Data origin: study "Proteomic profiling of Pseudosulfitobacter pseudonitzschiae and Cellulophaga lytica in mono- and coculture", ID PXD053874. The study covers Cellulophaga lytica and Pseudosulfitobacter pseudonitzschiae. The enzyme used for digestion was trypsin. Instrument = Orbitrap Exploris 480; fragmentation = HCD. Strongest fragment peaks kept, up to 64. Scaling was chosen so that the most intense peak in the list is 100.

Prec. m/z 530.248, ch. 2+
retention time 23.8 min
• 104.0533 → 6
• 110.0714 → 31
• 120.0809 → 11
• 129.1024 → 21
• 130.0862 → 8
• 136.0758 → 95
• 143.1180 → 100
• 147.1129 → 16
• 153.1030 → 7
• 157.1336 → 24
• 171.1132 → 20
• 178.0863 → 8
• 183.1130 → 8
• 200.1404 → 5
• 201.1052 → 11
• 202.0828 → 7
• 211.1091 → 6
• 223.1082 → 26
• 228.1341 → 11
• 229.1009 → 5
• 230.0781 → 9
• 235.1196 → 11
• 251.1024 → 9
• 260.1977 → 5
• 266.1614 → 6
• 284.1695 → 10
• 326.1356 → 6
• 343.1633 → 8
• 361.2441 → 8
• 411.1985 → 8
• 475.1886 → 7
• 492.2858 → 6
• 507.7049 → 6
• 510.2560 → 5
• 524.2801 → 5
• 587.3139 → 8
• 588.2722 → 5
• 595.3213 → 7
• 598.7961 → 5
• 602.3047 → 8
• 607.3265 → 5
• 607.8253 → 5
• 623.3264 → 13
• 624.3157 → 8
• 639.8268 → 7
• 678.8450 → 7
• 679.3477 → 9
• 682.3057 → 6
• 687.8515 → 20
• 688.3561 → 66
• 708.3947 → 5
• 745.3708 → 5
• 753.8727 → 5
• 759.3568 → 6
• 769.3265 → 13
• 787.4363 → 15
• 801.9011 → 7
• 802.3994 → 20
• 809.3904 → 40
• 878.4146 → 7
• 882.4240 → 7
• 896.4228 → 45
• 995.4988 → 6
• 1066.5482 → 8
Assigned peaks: 147.1129: y1; 260.1977: y2; 361.2441: y3; 492.2858: y4; 623.3264: y5; 809.3904: y7; 896.4228: y8; 251.1024: b2; 129.1024: y1-H2O; 130.0862: y1-NH3; 878.4146: y8-H2O; 223.1082: a2; 104.0533: imm. M; 136.0758: imm. Y
Putative IDs:
1. YSGEMMTLK, 0.99
Mods: none
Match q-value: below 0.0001
Organism: Cellulophaga lytica
Residues the ladder does not order: G3-E4